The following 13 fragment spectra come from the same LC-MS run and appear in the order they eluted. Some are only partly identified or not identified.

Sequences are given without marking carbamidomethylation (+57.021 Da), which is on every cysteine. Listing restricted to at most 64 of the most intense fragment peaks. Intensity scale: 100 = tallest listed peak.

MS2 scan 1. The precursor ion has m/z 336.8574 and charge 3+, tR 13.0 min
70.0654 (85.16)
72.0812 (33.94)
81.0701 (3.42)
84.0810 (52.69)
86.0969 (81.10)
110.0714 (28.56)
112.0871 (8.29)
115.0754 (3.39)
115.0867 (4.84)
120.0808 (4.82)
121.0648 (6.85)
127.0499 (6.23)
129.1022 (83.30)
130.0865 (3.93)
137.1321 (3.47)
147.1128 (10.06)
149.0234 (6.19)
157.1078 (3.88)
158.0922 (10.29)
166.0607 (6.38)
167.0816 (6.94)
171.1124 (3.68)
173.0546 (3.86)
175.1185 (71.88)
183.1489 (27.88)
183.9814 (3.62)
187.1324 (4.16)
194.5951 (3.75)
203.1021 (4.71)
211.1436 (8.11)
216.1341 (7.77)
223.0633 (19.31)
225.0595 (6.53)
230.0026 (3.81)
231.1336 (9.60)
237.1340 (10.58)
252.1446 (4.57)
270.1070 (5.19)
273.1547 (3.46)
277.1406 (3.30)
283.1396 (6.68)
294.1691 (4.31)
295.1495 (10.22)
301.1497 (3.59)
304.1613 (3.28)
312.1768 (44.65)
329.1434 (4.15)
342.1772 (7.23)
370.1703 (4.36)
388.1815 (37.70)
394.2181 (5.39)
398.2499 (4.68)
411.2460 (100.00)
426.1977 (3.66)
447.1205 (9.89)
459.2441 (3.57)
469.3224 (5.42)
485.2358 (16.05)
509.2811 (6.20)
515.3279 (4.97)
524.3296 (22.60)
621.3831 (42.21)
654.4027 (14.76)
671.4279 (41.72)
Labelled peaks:
70.0654	immonium P
72.0812	immonium V
84.0810	immonium K-NH3
86.0969	immonium L/I
110.0714	immonium H
112.0871	immonium R-NH3
157.1078	y1-H2O
158.0922	y1-NH3
173.0546	int GD
175.1185	y1
183.1489	int PI-CO
194.5951	b4^2
211.1436	int PI
216.1341	b2
237.1340	int VH
270.1070	int GDP
273.1547	b3
294.1691	y2-H2O
295.1495	y2-NH3
301.1497	int KGD
312.1768	y2
370.1703	b4-H2O
388.1815	b4
394.2181	y3-NH3
411.2460	y3
485.2358	b5
524.3296	y4
621.3831	y5
First choice: SKGDPIVHR (confidence 99%)

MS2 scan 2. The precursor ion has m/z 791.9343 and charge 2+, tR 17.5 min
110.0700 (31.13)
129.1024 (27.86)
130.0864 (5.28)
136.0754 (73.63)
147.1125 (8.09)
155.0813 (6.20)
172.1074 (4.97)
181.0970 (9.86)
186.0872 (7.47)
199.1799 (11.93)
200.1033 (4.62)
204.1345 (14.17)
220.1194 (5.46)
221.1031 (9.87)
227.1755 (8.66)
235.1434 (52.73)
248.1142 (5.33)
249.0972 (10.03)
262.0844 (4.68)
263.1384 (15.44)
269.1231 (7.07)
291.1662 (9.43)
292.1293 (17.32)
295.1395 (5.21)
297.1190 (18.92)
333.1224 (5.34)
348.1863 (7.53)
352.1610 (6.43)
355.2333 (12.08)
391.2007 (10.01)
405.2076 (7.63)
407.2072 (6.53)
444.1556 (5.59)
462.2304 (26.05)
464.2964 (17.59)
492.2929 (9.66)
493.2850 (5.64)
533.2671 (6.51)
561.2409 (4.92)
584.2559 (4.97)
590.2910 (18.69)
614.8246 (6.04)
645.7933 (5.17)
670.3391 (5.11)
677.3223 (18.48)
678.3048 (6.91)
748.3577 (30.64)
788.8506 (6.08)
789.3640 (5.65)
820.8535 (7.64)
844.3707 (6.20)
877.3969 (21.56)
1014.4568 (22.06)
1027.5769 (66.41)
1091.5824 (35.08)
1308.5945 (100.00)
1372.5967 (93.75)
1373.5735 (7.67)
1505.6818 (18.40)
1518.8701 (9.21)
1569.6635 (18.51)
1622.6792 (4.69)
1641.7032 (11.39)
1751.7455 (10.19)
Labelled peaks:
110.0700	immonium H
129.1024	y1-H2O
130.0864	y1-NH3
147.1125	y1
199.1799	a2
227.1755	b2
355.2333	b3
464.2964	a4
492.2929	b4
493.2850	y4
614.8246	y11^2
670.3391	y12-NH3^2
1027.5769	y10-CH4SO
1091.5824	y10
First choice: IIQHPVTTEAAM(ox)KK (confidence 90%)

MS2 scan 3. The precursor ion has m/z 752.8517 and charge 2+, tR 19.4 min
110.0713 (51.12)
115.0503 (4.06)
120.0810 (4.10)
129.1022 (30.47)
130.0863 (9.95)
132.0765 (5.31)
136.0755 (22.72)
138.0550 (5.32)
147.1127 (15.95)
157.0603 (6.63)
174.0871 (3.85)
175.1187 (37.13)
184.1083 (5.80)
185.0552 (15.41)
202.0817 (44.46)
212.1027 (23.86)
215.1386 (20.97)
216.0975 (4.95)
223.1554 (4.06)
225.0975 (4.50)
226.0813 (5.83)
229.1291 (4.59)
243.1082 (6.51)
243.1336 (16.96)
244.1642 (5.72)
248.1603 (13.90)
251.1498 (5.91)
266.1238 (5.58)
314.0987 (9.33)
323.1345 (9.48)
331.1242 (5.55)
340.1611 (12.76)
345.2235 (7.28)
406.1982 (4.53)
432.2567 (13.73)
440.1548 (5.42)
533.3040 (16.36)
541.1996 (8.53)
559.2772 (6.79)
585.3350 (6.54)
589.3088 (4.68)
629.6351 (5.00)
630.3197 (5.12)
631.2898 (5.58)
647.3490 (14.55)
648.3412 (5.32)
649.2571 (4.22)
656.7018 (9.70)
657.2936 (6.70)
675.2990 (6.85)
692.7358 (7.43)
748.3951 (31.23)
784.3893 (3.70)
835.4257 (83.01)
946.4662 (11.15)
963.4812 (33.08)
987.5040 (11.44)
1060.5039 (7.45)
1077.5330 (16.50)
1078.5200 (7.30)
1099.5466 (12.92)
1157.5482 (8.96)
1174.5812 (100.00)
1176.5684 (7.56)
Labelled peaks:
174.0871	a2
175.1187	y1
184.1083	int PN-CO
185.0552	b2-NH3
202.0817	b2
212.1027	int PN
216.0975	int QS
243.1082	int NQ
314.0987	b3-NH3
331.1242	b3
340.1611	int PNQ
345.2235	y3
432.2567	y4
533.3040	y5
630.3197	y6-NH3
647.3490	y6
748.3951	y7
835.4257	y8
946.4662	y9-NH3
963.4812	y9
1060.5039	y10-NH3
1077.5330	y10
1157.5482	y11-NH3
1174.5812	y11
First choice: SNEPNQSTNTSGIR (confidence 99%)

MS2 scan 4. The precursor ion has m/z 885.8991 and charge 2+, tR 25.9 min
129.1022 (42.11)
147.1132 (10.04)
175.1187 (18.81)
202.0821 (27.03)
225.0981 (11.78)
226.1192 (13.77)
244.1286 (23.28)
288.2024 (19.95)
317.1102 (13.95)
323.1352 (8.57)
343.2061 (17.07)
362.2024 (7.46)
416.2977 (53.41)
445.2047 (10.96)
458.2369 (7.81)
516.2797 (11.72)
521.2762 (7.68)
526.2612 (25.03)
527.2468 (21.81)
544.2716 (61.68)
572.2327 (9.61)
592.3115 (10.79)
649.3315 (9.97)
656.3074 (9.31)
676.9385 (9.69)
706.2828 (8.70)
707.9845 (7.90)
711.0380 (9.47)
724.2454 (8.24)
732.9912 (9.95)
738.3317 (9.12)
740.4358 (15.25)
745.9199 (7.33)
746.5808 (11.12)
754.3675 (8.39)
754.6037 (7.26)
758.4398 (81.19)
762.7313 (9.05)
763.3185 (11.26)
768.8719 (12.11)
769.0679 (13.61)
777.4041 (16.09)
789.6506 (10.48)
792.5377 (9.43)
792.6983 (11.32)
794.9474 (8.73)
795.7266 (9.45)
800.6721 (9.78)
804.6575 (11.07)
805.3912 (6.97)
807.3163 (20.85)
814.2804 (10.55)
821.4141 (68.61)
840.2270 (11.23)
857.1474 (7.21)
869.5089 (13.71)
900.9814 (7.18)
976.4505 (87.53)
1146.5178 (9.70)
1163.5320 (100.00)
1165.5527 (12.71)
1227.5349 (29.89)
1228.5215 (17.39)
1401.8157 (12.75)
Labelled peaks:
129.1022	y1-H2O
147.1132	y1
202.0821	b2
317.1102	b3
445.2047	b4
516.2797	a5
521.2762	y4-CH4SO
526.2612	b5-H2O
527.2468	b5-NH3
544.2716	b5
592.3115	y5-CH4SO
656.3074	y5
1163.5320	y11-CH4SO
1227.5349	y11
First choice: NSDKVPSANSDAYQM(ox)K (confidence 90%)

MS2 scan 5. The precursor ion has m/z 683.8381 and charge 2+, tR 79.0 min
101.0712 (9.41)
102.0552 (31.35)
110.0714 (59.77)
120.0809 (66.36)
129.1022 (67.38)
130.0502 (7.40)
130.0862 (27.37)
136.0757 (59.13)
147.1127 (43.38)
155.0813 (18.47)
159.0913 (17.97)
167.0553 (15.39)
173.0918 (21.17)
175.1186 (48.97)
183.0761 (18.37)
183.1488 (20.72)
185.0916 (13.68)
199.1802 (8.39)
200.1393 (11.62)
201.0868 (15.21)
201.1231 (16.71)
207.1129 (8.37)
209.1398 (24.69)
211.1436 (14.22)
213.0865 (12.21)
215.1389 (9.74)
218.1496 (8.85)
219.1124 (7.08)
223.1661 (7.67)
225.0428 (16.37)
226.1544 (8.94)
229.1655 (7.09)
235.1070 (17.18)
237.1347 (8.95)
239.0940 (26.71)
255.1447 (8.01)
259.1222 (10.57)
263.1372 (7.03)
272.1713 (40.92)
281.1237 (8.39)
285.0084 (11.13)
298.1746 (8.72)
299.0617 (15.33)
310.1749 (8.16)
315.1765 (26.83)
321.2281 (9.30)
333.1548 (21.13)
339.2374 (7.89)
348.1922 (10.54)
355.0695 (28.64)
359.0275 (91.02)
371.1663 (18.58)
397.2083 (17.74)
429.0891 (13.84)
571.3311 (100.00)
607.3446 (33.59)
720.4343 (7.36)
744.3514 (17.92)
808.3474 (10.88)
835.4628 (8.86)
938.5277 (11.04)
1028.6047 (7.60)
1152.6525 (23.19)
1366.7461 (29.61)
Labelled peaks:
102.0552	a1
129.1022	y1-H2O
130.0862	y1-NH3
136.0757	immonium Y
147.1127	y1
173.0918	a2
183.0761	b2-H2O
201.0868	b2
298.1746	int PLS
310.1749	y2
397.2083	y3
607.3446	y5
720.4343	y6
835.4628	y7
First choice: EAETTDLPLSYK (confidence 99%)

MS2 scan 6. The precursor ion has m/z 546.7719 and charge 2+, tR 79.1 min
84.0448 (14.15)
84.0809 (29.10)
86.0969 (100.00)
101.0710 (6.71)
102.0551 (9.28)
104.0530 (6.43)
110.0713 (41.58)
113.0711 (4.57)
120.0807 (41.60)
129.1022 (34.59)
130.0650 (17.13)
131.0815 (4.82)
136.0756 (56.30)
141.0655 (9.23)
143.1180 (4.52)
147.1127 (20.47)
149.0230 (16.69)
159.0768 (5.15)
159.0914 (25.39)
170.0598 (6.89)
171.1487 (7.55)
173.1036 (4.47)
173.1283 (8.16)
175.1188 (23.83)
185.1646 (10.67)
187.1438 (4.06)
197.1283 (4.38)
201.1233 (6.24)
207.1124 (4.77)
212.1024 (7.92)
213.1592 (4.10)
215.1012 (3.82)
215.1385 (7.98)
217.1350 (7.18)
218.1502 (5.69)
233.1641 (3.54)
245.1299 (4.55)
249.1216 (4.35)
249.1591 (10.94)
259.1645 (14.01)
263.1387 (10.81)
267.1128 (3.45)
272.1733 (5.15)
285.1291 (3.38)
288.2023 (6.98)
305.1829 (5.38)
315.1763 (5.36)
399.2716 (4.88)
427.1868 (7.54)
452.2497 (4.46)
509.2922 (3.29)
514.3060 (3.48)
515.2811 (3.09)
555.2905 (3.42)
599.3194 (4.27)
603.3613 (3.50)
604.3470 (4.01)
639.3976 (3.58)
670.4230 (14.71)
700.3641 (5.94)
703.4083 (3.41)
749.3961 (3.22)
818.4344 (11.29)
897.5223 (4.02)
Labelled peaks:
84.0809	immonium K-NH3
120.0807	immonium F
129.1022	y1-H2O
131.0815	a2
136.0756	immonium Y
141.0655	b2-H2O
147.1127	y1
159.0768	b2
201.1233	y2-NH3
212.1024	b3-H2O
218.1502	y2
305.1829	y3
452.2497	y4
599.3194	y5
700.3641	y6
First choice: GTAYTFFSAK (confidence 99%)

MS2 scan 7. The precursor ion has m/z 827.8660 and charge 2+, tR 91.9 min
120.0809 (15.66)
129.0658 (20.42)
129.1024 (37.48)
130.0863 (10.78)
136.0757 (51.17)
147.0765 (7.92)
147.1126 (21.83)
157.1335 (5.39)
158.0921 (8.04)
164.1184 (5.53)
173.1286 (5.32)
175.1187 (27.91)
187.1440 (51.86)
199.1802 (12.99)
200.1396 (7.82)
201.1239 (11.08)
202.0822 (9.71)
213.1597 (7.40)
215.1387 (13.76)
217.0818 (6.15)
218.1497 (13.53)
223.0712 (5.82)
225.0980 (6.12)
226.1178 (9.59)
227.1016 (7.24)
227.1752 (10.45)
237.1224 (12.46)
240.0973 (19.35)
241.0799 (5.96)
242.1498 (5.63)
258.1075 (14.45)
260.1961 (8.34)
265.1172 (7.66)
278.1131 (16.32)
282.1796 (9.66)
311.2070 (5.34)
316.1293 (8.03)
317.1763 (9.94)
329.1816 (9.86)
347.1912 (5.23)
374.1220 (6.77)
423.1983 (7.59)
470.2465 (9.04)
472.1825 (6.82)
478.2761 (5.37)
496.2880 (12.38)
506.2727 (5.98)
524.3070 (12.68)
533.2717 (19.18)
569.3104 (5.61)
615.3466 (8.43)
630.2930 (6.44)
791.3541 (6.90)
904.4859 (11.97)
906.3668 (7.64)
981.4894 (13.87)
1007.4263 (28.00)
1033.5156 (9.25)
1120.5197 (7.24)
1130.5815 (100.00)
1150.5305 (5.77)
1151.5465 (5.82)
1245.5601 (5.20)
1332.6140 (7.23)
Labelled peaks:
129.1024	y1-H2O
130.0863	y1-NH3
136.0757	immonium Y
147.1126	y1
200.1396	y2-H2O
201.1239	y2-NH3
218.1497	y2
240.0973	b2-H2O
241.0799	b2-NH3
258.1075	b2
329.1816	y3-H2O
347.1912	y3
533.2717	y4
630.2930	b5-H2O
791.3541	y6
1007.4263	y8
1120.5197	y9
First choice: EQYNLTDEEWEAK (confidence 99%)

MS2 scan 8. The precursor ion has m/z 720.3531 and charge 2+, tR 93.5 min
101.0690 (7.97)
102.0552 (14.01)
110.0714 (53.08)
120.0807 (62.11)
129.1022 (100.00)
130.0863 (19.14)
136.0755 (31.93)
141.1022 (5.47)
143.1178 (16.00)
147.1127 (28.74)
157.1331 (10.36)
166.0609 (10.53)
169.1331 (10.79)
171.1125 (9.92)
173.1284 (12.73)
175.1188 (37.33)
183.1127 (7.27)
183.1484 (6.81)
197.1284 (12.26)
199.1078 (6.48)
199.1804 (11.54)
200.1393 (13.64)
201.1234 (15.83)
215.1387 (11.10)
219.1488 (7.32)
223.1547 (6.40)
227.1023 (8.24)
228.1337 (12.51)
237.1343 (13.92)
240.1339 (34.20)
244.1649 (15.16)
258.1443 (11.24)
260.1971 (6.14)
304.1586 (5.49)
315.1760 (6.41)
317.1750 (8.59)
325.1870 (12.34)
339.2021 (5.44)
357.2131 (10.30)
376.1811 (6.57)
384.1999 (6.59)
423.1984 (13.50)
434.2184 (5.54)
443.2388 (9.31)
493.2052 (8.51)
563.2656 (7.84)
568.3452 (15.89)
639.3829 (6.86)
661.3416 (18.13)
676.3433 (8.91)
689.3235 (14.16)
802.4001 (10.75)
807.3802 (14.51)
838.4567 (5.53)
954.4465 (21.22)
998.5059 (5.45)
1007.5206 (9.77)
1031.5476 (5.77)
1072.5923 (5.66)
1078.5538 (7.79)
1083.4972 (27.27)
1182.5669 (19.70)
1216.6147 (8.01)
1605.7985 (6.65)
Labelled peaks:
102.0552	a1
120.0807	immonium F
175.1188	y1
240.1339	b2-H2O
258.1443	b2
339.2021	b3-H2O
357.2131	b3
434.2184	y3
563.2656	y4
676.3433	y5
807.3802	y6
954.4465	y7
1083.4972	y8
1182.5669	y9
First choice: EKVEFMLEQMR (confidence 99%)

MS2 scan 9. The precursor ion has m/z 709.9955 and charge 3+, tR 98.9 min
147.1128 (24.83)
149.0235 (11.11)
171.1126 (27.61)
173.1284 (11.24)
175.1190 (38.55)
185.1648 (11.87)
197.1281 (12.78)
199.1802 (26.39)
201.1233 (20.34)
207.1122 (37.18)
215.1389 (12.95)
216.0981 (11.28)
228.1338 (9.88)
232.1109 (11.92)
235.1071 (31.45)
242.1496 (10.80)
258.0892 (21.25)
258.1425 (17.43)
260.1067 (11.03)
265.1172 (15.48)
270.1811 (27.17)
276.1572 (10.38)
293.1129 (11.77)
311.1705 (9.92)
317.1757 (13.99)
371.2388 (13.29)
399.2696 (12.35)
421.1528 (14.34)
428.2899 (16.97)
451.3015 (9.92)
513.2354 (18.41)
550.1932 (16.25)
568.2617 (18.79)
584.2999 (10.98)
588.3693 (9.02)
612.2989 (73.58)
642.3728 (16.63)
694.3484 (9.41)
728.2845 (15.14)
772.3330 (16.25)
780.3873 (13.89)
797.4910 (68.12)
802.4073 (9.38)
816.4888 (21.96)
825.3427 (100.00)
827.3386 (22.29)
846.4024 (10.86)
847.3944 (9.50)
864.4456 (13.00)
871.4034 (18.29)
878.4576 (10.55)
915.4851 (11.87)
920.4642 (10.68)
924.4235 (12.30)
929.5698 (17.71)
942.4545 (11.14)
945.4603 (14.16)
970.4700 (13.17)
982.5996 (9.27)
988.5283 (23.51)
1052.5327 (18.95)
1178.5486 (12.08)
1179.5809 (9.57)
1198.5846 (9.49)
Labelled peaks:
147.1128	y1
207.1122	a2
235.1071	b2
258.1425	y2-H2O
276.1572	y2
421.1528	int PCY
550.1932	int PCYE
568.2617	y4
612.2989	int PKDDGV
728.2845	y5
825.3427	y6
846.4024	b8
924.4235	y7
945.4603	b9
First choice: SFVPKDDGVVCVPCYEEK (confidence 99%)

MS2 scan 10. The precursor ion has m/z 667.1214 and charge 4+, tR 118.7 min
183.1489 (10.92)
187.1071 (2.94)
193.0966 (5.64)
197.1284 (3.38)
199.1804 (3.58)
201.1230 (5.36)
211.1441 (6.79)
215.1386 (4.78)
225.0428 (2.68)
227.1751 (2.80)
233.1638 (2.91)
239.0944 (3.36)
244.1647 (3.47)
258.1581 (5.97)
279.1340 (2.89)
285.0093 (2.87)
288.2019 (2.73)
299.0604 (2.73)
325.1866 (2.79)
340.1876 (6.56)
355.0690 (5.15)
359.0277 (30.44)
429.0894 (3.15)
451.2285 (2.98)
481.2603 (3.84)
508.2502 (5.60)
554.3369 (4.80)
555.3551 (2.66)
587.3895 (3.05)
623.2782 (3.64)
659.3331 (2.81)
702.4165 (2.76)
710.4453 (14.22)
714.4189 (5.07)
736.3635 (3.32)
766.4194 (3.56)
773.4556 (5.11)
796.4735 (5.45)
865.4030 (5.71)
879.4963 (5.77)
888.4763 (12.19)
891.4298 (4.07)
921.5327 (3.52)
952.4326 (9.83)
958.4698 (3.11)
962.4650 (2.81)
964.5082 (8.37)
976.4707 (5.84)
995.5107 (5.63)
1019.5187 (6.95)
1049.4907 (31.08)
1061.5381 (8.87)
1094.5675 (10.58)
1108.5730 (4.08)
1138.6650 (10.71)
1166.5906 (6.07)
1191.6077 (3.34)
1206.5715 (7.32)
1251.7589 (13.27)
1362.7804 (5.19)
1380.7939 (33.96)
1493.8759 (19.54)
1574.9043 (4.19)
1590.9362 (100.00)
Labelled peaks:
183.1489	int PL-CO
187.1071	int SV
197.1284	int VP
201.1230	int TV
211.1441	int PL
215.1386	int LT
340.1876	int PLE
554.3369	y5
710.4453	y6
921.5327	y8-NH3
958.4698	b9-H2O
976.4707	b9
1138.6650	y10
1251.7589	y11
1362.7804	y12-H2O
1380.7939	y12
1493.8759	y13
1590.9362	y14
First choice: LKNEFGEASVPLELTVLDRPGKPR (confidence 90%)

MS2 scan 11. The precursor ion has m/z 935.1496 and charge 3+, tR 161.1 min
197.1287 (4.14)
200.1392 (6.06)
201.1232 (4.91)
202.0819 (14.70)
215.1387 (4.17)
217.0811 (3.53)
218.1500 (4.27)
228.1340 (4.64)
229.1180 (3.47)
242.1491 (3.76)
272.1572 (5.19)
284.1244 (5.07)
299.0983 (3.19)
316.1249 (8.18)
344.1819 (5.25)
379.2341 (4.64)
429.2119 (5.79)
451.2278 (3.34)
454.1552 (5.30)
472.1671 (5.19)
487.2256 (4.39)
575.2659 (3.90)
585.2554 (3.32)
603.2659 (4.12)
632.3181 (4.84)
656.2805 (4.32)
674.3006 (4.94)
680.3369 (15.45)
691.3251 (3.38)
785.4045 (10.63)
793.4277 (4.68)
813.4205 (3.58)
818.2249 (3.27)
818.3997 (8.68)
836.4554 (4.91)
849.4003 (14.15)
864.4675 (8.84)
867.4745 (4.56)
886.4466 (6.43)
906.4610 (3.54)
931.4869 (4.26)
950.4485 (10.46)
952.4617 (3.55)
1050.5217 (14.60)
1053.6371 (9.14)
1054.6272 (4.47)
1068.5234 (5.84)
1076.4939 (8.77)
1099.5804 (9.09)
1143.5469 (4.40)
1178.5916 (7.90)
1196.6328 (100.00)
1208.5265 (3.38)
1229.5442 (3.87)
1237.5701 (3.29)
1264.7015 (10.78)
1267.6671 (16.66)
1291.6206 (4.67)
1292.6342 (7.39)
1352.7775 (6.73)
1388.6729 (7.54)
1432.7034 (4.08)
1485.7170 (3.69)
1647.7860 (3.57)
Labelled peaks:
200.1392	y2-H2O
201.1232	y2-NH3
202.0819	b2
218.1500	y2
299.0983	b3-NH3
316.1249	b3
429.2119	b4
1053.6371	y10
1178.5916	b21-NH3^2
1352.7775	y13
First choice: NSNIQMEYVMQIGNKPGELIINVAK (confidence 90%)

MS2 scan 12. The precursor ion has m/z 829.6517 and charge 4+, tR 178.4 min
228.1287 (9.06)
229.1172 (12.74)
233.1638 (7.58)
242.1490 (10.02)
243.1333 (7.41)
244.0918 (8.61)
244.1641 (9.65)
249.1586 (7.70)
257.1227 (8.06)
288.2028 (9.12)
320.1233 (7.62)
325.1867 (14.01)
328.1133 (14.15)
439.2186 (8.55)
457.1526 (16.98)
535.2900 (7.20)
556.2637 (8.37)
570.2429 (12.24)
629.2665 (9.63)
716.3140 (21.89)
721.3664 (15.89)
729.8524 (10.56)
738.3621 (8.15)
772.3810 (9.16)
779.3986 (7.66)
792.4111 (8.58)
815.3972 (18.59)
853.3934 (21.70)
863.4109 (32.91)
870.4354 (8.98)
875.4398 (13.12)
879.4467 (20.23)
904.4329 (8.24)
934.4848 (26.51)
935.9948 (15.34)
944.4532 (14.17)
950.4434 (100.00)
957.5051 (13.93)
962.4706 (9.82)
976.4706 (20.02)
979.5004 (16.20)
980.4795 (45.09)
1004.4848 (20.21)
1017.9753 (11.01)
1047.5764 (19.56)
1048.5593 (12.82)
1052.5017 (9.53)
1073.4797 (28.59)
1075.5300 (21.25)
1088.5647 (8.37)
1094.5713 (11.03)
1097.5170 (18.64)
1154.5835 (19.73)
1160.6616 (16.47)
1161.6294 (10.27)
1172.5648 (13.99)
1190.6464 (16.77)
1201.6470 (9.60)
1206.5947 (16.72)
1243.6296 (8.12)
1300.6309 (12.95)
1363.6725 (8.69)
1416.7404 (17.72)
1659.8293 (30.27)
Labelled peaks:
328.1133	int PDD
457.1526	int PDDE
716.3140	b7
738.3621	y6
853.3934	y7
950.4434	y8
976.4706	b9
1017.9753	b19^2
1097.5170	y9
1300.6309	y23^2
1659.8293	y16-NH3
First choice: SGKNDDVFIYFTDHGAPGLIAFPDDELYAK (confidence 60%)

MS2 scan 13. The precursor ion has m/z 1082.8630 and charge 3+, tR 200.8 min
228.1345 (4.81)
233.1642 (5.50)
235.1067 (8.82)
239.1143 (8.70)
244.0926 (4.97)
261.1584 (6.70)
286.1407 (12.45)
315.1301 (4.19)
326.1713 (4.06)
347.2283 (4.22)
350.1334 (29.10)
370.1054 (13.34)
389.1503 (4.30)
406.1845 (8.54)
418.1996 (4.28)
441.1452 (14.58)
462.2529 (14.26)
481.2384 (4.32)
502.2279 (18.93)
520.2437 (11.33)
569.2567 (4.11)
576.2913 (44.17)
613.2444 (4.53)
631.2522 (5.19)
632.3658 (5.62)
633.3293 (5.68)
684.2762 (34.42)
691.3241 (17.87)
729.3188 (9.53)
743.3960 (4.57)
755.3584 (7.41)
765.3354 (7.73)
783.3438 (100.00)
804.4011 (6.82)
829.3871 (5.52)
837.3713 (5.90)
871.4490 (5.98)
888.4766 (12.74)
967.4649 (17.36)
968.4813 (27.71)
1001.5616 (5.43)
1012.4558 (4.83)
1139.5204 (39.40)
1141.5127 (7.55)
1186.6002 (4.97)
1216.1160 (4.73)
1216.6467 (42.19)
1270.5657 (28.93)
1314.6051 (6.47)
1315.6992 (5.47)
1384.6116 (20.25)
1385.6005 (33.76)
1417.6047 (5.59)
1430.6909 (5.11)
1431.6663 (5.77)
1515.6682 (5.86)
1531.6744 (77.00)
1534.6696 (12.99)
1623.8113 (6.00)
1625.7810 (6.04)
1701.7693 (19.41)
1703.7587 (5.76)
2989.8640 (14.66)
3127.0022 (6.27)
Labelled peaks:
239.1143	b2
286.1407	int DAV
315.1301	int QDA
347.2283	y3
462.2529	y4
613.2444	b5
632.3658	y6
684.2762	b6
743.3960	y7-NH3
765.3354	b7-H2O
783.3438	b7
871.4490	y8-NH3
888.4766	y8
1001.5616	y9
1216.6467	y11
1315.6992	y12
1430.6909	y27-NH3^2
First choice: THMQDAVPMSVGQELSGYVSQLQQAVDSIK (confidence 90%)

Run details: Species sampled: Schistosoma mansoni. The study maps the proteins of the esophagus and gut of adult Schistosoma mansoni to find vaccine candidates targeted by protective immunity. Dissected esophageal fragments and male heads were compared by shotgun proteomics with the posterior third of the male body, used as a reference proteome for relative quantification. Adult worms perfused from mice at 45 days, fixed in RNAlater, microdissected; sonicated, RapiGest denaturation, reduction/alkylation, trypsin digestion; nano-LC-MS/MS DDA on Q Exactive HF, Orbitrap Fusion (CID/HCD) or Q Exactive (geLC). Sample conditions: material: male posterior third (back end); time: adult, 45 days after mouse infection; sex: male. The sample was digested using trypsin.